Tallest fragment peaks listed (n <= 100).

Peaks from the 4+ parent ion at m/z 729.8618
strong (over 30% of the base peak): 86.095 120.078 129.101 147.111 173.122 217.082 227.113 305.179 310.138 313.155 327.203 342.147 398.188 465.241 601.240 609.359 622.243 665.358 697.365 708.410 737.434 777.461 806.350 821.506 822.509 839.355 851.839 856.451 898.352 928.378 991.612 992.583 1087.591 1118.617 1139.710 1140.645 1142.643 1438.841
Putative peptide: TPEPESSEAPQDPLNWFGILVPHSLR
How sure: about even, 60%
Fragment annotation: [(86.095, "imm L/I"), (120.078, "imm F"), (305.179, "y5 2+"), (310.138, "b3-H2O"), (609.359, "y5"), (708.410, "y6"), (821.506, "y7"), (839.355, "b8-H2O"), (928.378, "b9"), (991.612, "y9")]

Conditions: Origin (species): Homo sapiens. Experimental condition: material: induced pluripotent stem cells; strain: 32R1-P32. Digestion protease: trypsin. Instrument for these spectra: TripleTOF 5600.